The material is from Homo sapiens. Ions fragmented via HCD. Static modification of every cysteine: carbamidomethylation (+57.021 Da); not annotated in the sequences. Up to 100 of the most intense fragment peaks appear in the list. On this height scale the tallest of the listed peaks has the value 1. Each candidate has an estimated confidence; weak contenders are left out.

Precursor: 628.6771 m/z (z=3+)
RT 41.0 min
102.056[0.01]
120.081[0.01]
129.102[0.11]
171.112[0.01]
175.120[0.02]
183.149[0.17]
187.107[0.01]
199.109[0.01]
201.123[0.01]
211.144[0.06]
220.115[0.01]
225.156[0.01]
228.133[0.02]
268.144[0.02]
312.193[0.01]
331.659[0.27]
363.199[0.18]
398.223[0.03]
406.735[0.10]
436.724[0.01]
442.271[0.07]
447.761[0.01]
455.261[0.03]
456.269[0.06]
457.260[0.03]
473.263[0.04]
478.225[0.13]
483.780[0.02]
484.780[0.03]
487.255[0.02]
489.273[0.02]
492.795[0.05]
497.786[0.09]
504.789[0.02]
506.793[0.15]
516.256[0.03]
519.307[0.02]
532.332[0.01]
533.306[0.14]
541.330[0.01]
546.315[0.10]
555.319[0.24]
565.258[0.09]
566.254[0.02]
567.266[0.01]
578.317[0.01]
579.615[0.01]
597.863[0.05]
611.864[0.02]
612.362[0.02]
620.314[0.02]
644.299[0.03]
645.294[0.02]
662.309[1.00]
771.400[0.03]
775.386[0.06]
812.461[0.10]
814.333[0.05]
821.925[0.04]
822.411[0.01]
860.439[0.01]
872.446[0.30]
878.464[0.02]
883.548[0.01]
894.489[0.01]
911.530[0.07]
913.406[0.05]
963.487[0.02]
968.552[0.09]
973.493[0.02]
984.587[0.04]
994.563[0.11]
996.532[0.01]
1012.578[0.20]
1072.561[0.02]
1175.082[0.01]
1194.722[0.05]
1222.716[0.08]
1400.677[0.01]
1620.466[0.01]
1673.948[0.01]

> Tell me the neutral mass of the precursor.
Neutral mass = 3 × (m/z − 1.00728) = 1883.009 Da.

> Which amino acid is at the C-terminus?
It is arginine (R).

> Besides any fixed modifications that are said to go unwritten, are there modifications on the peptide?
No reportable modification.

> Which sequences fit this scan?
{"KIGRIEDVTPIPSDSTR": "confident, 99%"}

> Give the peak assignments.
662.31 y6, 872.45 y8, 331.66 y6^2, 555.32 b10^2, 1012.58 b9, 363.20 y3, 183.15 int PI-CO, 506.79 b9^2, 478.23 y4, 994.56 b9-H2O, 812.46 b7, 546.32 b10-H2O^2, 406.74 b7^2, 565.26 y5, 497.79 b9-H2O^2, 1222.72 b11, 911.53 b8, 211.14 int PI, 456.27 b8^2, 1194.72 a11, 984.59 a9, 821.93 y15^2, 644.30 y6-H2O, 398.22 b7-NH3^2, 612.36 b11^2 isotope, 878.46 y16^2, 611.86 b11^2, 487.26 y9^2, 973.49 y9, 175.12 y1, 1072.56 y10, 436.72 y8^2, 199.11 int TP, 102.06 imm E, 312.19 int TPI, 171.11 int IG, 201.12 int VT

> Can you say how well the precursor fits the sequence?
Using the theoretical m/z of 628.6777, one obtains an error of -0.9 ppm.

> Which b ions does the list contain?
b7, b8, b9, b10 and b11.